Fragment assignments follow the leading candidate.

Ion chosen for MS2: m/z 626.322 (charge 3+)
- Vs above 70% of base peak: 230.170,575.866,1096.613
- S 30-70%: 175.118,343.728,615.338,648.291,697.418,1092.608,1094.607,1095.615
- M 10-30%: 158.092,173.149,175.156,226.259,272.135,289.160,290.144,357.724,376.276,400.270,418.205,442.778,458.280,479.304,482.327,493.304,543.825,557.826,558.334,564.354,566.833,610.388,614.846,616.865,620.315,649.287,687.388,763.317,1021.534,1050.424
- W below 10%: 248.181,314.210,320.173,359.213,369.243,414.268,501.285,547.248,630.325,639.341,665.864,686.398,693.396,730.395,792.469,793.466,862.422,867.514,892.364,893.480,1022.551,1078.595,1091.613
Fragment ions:
y1 +R: 175.118
y2 +N: 289.160
y3 +E: 418.205
y4 +E: 547.248
y5 +T: 648.291
y6 +N[Deamidated]: 763.317
y7 +E: 892.364
y9 +GT: 1050.424
b3²⁺ +[TMT6plex]-RLQ: 314.210
b4²⁺ +S: 357.724
b5²⁺ +I: 414.268
b6²⁺ +G: 442.778
b7²⁺ +T: 493.304
b8²⁺ +E: 557.826
b9²⁺ +N[Deamidated]: 615.338
b10²⁺ +T: 665.864
b11²⁺ +E: 730.395
y1-NH3: 158.092
y2-NH3: 272.135
b2-NH3: 482.327
b3-NH3: 610.388
b4-NH3: 697.418
b6-NH3: 867.514
b8-H2O: 1096.613
prec-H2O³⁺: 620.315
intact tag: 230.170
Interpretation: [TMT6plex]-RLQSIGTEN[Deamidated]TEENR
ID confidence: almost certain
Elemental formula: C73[13C]4H130N23[15N]O30
Calculated monoisotopic mass: 1875.9489 Da
Share of listed intensity explained: 48%
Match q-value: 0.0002
Measured neutral mass: 1875.944 Da

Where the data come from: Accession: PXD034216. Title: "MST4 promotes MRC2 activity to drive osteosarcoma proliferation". Sampled organism(s): Homo sapiens. Digestion was done with trypsin. Recorded with HCD fragmentation (instrument: Orbitrap Fusion).